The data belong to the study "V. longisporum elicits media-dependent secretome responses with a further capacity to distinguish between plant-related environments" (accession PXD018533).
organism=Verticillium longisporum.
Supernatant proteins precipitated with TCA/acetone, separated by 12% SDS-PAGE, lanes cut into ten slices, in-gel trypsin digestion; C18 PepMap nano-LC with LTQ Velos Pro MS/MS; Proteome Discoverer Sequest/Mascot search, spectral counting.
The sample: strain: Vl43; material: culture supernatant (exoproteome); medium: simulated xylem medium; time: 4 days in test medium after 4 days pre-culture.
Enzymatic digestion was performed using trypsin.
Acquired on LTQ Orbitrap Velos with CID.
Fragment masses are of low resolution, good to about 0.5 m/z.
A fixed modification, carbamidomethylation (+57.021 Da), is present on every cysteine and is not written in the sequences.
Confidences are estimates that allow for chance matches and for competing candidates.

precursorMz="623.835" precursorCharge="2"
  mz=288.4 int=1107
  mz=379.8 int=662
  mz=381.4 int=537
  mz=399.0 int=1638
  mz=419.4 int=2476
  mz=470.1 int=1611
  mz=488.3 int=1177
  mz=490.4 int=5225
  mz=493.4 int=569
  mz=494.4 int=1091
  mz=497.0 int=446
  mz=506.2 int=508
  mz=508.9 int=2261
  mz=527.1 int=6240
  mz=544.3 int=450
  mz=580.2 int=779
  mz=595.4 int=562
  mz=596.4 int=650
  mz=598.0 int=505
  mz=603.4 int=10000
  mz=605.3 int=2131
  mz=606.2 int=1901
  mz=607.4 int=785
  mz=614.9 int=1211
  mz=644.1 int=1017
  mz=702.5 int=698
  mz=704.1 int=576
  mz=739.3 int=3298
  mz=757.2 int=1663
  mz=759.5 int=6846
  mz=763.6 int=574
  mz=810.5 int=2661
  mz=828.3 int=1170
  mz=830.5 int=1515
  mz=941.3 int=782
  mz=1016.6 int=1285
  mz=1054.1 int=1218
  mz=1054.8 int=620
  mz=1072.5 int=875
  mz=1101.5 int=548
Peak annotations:
288.4	y_2 +LR
419.4	y_3 +M
490.4	y_4 +A
603.4	y_5 +L
702.5	y_6 +V
759.5	y_7 +G
830.5	y_8 +A
1016.6	y_9 +W
508.9	y_9++
488.3	b_4
644.1	b_6 +GV
757.2	b_7 +L
828.3	b_8 +A
1072.5	b_10 +ML
399.0	b_3-H2O
470.1	b_4-H2O
739.3	b_7-H2O
810.5	b_8-H2O
941.3	b_9-H2O
614.9	p-H2O++
Likeliest peptide: ETWAGVLAMLR
Reliability: secure
Calculated mass: 1245.6540 Da
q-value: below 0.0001
Neutral mass: 1245.655 Da